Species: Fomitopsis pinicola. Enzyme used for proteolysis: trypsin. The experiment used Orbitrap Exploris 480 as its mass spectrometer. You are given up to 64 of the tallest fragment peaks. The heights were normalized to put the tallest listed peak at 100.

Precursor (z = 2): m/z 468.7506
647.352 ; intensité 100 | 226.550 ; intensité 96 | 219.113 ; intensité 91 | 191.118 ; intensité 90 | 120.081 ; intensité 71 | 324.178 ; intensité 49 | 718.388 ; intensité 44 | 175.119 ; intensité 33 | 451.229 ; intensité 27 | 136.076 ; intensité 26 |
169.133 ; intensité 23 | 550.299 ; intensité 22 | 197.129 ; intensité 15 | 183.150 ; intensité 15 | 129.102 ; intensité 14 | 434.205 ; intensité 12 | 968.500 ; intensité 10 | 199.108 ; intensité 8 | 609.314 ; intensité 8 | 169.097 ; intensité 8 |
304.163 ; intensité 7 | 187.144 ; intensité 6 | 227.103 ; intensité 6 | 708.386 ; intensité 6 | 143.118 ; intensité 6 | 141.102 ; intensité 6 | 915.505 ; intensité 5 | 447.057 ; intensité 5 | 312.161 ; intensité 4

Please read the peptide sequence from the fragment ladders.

The precursor has m/z 468.7506 and charge 2+, which gives a neutral mass of 935.487 Da.

y series, reading in from the C-terminus, initial value water plus a proton (19.018):
y1 175.119: +156.101 = R
y2 304.163: +129.044 = E
y3 451.229: +147.066 = F
y4 550.299: +99.070 = V
y5 647.352: +97.053 = P
y6 718.388: +71.036 = A
From the last y ion to the whole peptide (MH+): 218.11 = maybe A + F; order not shown

That gives [218.11 Da]APVFER; these steps do not settle the rest.

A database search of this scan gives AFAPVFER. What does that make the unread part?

218.11: AF, 218.106 by calculation
Total: 935.487 Da calculated, 935.487 Da from the precursor.

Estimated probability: 0.99
Peak identities: {"120.081": "imm. F", "141.102": "int. AP-28", "169.097": "int. AP", "169.133": "int. PV-28", "175.119": "y1", "191.118": "a2", "197.129": "int. PV", "219.113": "b2", "304.163": "y2", "324.178": "y5(2+)", "434.205": "y3-17", "451.229": "y3", "550.299": "y4", "647.352": "y5", "718.388": "y6"}